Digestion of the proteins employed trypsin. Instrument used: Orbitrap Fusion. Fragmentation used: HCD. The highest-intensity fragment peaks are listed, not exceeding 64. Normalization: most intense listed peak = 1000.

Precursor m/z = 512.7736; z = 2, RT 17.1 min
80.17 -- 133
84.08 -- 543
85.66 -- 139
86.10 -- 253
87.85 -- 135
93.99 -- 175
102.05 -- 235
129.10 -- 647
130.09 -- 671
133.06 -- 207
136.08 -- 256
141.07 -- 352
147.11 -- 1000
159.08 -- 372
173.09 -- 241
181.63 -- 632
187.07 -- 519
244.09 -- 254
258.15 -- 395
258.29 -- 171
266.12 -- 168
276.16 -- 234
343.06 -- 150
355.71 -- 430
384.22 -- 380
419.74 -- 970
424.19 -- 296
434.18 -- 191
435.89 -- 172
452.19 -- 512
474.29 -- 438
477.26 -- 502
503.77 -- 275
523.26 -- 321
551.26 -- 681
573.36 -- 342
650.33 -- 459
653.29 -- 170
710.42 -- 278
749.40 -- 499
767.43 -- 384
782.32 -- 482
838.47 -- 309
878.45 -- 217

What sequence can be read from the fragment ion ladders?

Precursor m/z 512.7736, charge 2+, neutral mass 1023.533 Da.

The y ions, taken from the C-terminus, build up from water plus a proton (19.018):
y1 147.11: +128.09 = K
y2 276.16: +129.05 = E
y4 474.29: +198.13 = perhaps V + V
y5 573.36: +99.07 = V
y6 710.42: +137.06 = H
y7 767.43: +57.01 = G
y8 838.47: +71.04 = A
MH+ - last y ion: 186.07 = a gap, perhaps W, or A + D, or E + G

The b-ion series, read from the N-terminus, with a start of 1.007 (one proton):
b? 187.07: +186.06 = a gap, perhaps W, or A + D, or E + G
b? 452.19: +265.12 = a gap, perhaps H + Q
b? 551.26: +99.07 = V
b? 650.33: +99.07 = V
b? 749.40: +99.07 = V
b? 878.45: +129.05 = E
From the last b ion to the whole peptide (MH+ - H2O): 128.08 = K

What the steps support is {186.06}AGHVVVEK; they leave the rest open.

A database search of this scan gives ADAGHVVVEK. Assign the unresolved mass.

186.06 Da is AD, whose residues add up to 186.064.
Total: 1023.535 Da calculated, 1023.533 Da from the precursor.

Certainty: 99%
Fragment matches: y1 at 147.11; y2 at 276.16; y4 at 474.29; y5 at 573.36; y6 at 710.42; y6²⁺ at 355.71; y7 at 767.43; y7²⁺ at 384.22; y8 at 838.47; y8²⁺ at 419.74; y9²⁺ at 477.26; b2 at 187.07; b5 at 452.19; b6 at 551.26; b7 at 650.33; b8 at 749.40; b9 at 878.45; y1-H2O at 129.10; y1-NH3 at 130.09; y2-H2O at 258.15; b5-H2O at 434.18; a2 at 159.08; a5 at 424.19; a6 at 523.26; parent-H2O²⁺ at 503.77; int. DAG at 244.09; int. AGH at 266.12; imm(K-NH3) at 84.08; imm(E) at 102.05